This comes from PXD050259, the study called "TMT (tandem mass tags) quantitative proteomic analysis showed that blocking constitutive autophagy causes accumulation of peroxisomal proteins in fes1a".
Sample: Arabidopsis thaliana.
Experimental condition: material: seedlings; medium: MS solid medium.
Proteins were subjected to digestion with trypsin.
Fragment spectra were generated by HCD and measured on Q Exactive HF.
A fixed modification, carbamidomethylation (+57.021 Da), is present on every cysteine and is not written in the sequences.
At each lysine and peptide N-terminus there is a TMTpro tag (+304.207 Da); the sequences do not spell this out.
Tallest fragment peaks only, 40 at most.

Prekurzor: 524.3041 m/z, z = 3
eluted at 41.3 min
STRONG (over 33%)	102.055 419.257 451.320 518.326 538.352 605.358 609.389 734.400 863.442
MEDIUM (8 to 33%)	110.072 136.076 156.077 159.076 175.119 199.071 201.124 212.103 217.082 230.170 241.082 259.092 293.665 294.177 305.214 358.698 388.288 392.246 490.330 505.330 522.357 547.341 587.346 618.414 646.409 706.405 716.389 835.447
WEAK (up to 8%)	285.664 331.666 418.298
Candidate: NVSEEVASK - 0.99
Precursor mass error: +2.9 ppm | Intensity explained: 75% | Backbone bonds with an ion: 8 of 8 | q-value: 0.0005 | Protein: Triosephosphate isomerase, chloroplastic (TIM, Q9SKP6) | Location: 255-263
Ion assignments: b(5) (863.44) | E immonium (102.06) | y(1) (451.32) | y(2) (538.35) | b(4) (734.40) | y(3) (609.39) | b(2) (518.33) | b(1) (419.26) | b(3) (605.36) | b(3)-H2O (587.35) | tag ion (305.21) | internal SE-H2O (199.07) | internal EE (259.09) | a(5) (835.45) | internal EE-H2O (241.08) | a(2) (490.33) | internal SE (217.08) | a(4) (706.41) | b(4)-H2O (716.39) | internal AS (159.08)